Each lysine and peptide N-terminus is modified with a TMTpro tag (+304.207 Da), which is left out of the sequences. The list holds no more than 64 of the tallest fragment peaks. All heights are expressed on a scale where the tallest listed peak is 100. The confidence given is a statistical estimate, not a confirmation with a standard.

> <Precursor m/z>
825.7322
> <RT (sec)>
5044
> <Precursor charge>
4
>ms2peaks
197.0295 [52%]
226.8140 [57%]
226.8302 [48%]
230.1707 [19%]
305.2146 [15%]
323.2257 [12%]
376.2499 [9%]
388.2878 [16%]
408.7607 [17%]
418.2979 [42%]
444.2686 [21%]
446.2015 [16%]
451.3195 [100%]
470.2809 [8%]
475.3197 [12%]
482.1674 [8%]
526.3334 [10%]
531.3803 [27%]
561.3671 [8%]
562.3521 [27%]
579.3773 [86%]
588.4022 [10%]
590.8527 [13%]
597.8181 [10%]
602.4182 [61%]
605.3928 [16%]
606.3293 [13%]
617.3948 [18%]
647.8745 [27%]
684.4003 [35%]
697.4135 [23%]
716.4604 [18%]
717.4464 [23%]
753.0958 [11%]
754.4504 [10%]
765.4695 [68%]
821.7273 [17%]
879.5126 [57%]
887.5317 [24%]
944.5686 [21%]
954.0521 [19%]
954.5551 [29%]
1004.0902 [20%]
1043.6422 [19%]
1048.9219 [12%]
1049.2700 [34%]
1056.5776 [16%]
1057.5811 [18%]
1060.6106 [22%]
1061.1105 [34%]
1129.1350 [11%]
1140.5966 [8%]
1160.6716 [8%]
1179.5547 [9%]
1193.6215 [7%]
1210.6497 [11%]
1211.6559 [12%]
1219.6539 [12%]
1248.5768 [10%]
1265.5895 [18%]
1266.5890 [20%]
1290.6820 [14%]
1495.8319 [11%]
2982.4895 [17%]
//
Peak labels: 1056.5776 is y10 | 1219.6539 is y11 | 1290.6820 is y12 | 954.0521 is y15(2+) | 1060.6106 is y17(2+) | 1129.1350 is y18(2+) | 753.0958 is y18(3+) | 376.2499 is b1 | 475.3197 is b2 | 588.4022 is b3 | 717.4464 is b4 | 944.5686 is b7 | 1043.6422 is b8 | 590.8527 is b9(2+) | 647.8745 is b10(2+) | 697.4135 is b11(2+) | 305.2146 is tag ion | 954.5551 is y15(2+) iso1 | 1057.5811 is y10 iso1 | 1061.1105 is y17(2+) iso1
Rank 1: AVLEVAGVHNVLAKAYGSTNPINVVR
Reliability: fairly confident, 90%
Mods: only the fixed ones
Mass error: -0.4 ppm
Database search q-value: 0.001
Measured neutral mass: 3298.900 Da

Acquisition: Protease: trypsin. The mass spectrometer used for acquisition was Orbitrap Fusion Lumos.